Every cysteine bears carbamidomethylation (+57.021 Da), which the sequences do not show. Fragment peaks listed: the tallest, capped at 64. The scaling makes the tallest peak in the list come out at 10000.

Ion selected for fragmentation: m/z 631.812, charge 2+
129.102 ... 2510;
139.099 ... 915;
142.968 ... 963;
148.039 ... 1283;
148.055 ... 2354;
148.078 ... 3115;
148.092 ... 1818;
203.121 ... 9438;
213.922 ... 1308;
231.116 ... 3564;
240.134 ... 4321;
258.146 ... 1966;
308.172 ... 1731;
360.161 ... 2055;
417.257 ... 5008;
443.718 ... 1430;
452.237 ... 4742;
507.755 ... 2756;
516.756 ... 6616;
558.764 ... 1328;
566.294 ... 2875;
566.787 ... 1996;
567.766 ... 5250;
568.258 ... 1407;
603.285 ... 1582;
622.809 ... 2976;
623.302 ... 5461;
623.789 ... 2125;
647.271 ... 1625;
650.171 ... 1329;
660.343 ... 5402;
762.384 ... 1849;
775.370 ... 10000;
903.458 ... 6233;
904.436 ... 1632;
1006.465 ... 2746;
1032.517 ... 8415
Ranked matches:
#1 MVEKDQDGGRK (confident)
Theoretical neutral mass: 1261.6085 Da; Backbone bonds with an ion: 7 of 10; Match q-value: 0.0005; Source protein: Small ribosomal subunit protein eS19 (RPS19, P39019); Protein positions: 112-122; Taxon: Homo sapiens; Order not fixed by the main ion series: Q6-D7, G8-R10
Matched peaks: 129.10 -> y1-H2O, 203.12 -> a2, 231.12 -> b2, 240.13 -> int EK-H2O, 258.15 -> int EK, 360.16 -> b3, 417.26 -> y4, 443.72 -> y8-NH3++, 452.24 -> y8++, 507.76 -> y9-H2O++, 516.76 -> y9++, 558.76 -> b10++, 566.29 -> y10++, 603.29 -> b5, 622.81 -> precursor-H2O++, 623.30 -> precursor-NH3++, 660.34 -> y6, 775.37 -> y7, 903.46 -> y8, 1032.52 -> y9

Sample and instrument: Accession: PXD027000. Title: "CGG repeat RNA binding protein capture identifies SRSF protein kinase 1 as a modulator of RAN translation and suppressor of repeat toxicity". The sample was taken from Homo sapiens. Recorded for this sample: strain: HEK293T; material: cells; extract: FLAG pull-down of PP7-tagged RNA. Digestion enzyme: trypsin. The measurements used Orbitrap Fusion as the mass spectrometer and HCD for fragmentation.